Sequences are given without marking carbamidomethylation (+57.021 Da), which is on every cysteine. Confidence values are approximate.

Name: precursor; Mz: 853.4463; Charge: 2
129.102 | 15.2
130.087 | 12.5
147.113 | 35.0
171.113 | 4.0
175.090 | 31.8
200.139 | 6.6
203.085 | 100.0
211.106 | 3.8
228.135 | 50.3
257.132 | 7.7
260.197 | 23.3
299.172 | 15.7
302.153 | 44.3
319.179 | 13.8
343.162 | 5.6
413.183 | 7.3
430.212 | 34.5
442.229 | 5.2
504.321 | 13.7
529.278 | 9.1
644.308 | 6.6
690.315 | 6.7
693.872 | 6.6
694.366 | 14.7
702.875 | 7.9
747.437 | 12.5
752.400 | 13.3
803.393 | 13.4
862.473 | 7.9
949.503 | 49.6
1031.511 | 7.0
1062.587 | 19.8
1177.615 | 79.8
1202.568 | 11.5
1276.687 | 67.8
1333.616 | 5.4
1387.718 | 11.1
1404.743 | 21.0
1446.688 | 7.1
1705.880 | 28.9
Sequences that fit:
1. MAVQVDISDKDMLLK | 99%
PTMs: none
Precursor mass error: -0.6 ppm
Backbone bonds with an ion: 12 of 14
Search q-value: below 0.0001
From protein: Archaeal thermosome (ths5, A0A060HJE7)
Residues: 146-160
Assigned peaks: y1-H2O at 129.102, y1-NH3 at 130.087, y1 at 147.113, int(AV) at 171.113, a2 at 175.090, int(VQ-CO) at 200.139, b2 at 203.085, int(VQ) at 228.135, y2 at 260.197, int(AVQ) at 299.172, b3 at 302.153, int(QVD) at 343.162, b4-NH3 at 413.183, b4 at 430.212, int(VQVD) at 442.229, y4 at 504.321, b5 at 529.278, b6 at 644.308, y12-H2O 2+ at 693.872, y12-NH3 2+ at 694.366, y12 2+ at 702.875, y6 at 747.437, y7 at 862.473, y8 at 949.503, y9 at 1062.587, y10 at 1177.615, b11 at 1202.568, y11 at 1276.687, b12 at 1333.616, y12-NH3 at 1387.718, y12 at 1404.743, b13 at 1446.688, precursor at 1705.880

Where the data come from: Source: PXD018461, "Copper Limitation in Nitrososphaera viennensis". The sample comes from Nitrososphaera viennensis EN76. Sample details: strain: EN76; material: cells; treatment: copper limitation (TETA chelator); time: 13 days; extract: TRIzol protein extract. The protein sample was treated with trypsin for digestion. Measured on Q Exactive Plus. Charge deconvolution was applied to those fragments whose charge was readable.